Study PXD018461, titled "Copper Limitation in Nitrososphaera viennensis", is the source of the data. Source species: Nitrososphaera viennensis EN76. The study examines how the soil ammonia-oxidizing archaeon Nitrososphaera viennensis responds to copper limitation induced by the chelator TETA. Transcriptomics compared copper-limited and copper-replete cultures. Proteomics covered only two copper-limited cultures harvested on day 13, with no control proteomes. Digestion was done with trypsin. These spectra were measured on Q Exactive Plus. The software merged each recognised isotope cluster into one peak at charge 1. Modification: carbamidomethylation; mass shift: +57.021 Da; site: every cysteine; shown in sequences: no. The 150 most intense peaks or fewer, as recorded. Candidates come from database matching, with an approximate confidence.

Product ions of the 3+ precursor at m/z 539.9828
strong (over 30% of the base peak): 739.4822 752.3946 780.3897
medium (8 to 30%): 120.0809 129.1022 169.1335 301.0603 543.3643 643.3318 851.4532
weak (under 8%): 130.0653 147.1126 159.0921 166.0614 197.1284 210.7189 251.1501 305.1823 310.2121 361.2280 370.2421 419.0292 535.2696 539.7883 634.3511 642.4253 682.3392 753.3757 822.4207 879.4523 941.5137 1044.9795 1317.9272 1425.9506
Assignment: NFRAPGHVPVLIAAR 0.90
Calculated monoisotopic mass: 1616.9263 Da
Precursor error: +0.1 ppm
Matched intensity: 73%
Bonds covered: 5 of 14
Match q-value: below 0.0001
Source protein: 3,4-dihydroxy-2-butanone 4-phosphate synthase (ribB, A0A060HLW2)
Position in protein: 143-157
Precursor neutral mass: 1616.927 Da
Peak identities: 543.36 y5 | 642.43 y6 +V | 739.48 y7 +P | 370.24 y7^2+ | 643.33 b6 | 780.39 b7 +H | 879.45 b8 +V | 752.39 a7 | 169.13 internal VP-28 | 197.13 internal VP | 310.21 internal PVL | 120.08 F immonium